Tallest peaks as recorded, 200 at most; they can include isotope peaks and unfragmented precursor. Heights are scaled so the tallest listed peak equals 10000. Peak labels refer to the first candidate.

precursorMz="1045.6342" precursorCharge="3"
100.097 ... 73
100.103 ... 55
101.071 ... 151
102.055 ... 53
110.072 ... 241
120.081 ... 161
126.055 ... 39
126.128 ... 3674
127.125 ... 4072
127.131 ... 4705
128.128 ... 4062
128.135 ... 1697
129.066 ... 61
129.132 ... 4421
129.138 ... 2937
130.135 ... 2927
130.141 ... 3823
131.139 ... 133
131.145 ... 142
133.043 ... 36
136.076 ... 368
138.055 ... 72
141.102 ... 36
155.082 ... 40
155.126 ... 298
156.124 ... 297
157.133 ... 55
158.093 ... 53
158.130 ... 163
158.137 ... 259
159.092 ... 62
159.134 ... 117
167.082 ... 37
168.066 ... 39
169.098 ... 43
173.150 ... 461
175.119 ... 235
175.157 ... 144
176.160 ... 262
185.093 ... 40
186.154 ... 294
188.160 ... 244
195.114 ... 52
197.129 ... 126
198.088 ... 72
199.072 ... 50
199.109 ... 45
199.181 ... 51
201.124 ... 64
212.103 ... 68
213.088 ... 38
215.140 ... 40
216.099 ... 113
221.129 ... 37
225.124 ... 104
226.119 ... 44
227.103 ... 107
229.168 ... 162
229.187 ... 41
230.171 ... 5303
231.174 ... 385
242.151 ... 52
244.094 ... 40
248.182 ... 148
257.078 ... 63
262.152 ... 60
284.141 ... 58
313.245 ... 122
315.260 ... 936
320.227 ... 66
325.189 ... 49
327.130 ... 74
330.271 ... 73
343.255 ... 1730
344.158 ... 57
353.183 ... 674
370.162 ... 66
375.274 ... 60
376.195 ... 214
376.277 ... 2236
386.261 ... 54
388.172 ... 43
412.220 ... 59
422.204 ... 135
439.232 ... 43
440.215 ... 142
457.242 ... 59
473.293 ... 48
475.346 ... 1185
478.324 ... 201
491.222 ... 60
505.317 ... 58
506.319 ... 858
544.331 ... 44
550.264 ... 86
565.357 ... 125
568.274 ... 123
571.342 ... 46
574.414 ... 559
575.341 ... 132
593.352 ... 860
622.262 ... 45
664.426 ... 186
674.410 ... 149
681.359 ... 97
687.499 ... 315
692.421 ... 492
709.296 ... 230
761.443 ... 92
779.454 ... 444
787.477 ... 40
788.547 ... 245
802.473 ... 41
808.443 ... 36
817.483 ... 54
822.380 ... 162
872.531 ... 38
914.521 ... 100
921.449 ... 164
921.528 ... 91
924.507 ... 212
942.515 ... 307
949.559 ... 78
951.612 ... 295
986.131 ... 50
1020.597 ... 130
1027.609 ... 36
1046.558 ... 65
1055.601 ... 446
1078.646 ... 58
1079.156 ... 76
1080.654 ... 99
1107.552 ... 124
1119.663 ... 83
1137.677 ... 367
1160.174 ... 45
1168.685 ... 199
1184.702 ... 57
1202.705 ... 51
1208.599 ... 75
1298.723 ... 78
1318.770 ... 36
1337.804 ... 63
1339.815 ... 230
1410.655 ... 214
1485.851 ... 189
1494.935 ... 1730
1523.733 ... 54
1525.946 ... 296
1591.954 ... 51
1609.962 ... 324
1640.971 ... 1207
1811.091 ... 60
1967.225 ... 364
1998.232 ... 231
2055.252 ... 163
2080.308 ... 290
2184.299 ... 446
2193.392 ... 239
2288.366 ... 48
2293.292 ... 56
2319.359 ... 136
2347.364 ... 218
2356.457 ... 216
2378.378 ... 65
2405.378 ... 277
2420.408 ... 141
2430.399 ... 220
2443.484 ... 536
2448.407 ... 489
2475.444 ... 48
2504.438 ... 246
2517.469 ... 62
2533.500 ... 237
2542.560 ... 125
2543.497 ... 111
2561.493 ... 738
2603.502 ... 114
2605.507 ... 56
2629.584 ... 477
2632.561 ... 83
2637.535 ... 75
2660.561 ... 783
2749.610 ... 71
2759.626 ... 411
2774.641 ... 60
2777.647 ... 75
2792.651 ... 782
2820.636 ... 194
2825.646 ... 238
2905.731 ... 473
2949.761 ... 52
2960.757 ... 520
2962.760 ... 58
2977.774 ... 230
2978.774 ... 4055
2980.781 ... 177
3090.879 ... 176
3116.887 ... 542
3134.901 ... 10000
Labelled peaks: imm. E (102.055) | reporter (126.128) | reporter (127.125) | reporter (127.131) | reporter (128.128) | reporter (128.135) | reporter (129.132) | reporter (129.138) | reporter (130.135) | reporter (130.141) | reporter (131.139) | reporter (131.145) | imm. Y (136.076) | int. TL-H2O (197.129) | int. TL (215.140) | cleaved tag (230.171) | cleaved tag isotope (231.174) | a1 (315.260) | b1 (343.255) | y1 (376.277) | y5-NH3^2+ (386.261) | int. K(+229.16)D (473.293) | y2 (475.346) | a2 (478.324) | b2 (506.319) | int. K(+229.16)GE (544.331) | a3 (565.357) | y3 (574.414) | b3-H2O (575.341) | b3 (593.352) | a4 (664.426) | b4-H2O (674.410) | y4 (687.499) | b4 (692.421) | b5-H2O (761.443) | b5 (779.454) | y5 (788.547) | a6 (914.521) | b6-H2O (924.507) | b6 (942.515) | y6 (951.612) | a7 (1027.609) | b7 (1055.601) | y7 (1080.654) | y8-H2O (1119.663) | y8 (1137.677) | b8 (1168.685) | y9 (1494.935) | b9 (1525.946) | y10-H2O (1591.954) | y10 (1609.962) | b10 (1640.971) | y11 (1967.225) | b11 (1998.232) | b12 (2055.252) | y12 (2080.308) | b13 (2184.299) | y13 (2193.392) | a14 (2319.359) | b14 (2347.364) | y14 (2356.457) | a15 (2420.408) | b15-H2O (2430.399) | y15 (2443.484) | b15 (2448.407) | a16 (2533.500) | y16 (2542.560) | b16-H2O (2543.497) | b16 (2561.493) | y17 (2629.584) | a17 (2632.561) | b17 (2660.561) | b18 (2759.626) | y18-H2O (2774.641) | y18 (2792.651) | precursor (3134.901)
Best match: (+229.16)-LYSVSYLLK(+229.16)DK(+229.16)GEYTLVVK(+229.16)
ID confidence: 0.99
Lower-ranked matches: -
Calculated monoisotopic mass: 3133.8814 Da
Precursor mass error: -0.2 ppm
Backbone bonds with an ion: 18 of 18
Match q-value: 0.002
Protein: Filamin-A (FLNA, P21333)
Location: 2613-2631
Measured neutral mass: 3133.881 Da
Residues whose order the peaks leave open: none

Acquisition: Origin (species): Homo sapiens. Experimental condition: strain: iPSC line with NKX2-1 GFP and SFTPC tdTomato reporters; material: iPSC-derived alveolar epithelial type 2 cells; genotype: doxycycline-inducible KRAS G12D in AAVS1; extract: whole proteome; tmt mix: doxycycline vs vehicle. The peptides come from proteins digested with trypsin. Acquisition instrument: Q Exactive HF-X. The peak lists were processed by MaxQuant, which moves fragments of known charge to their 1+ m/z.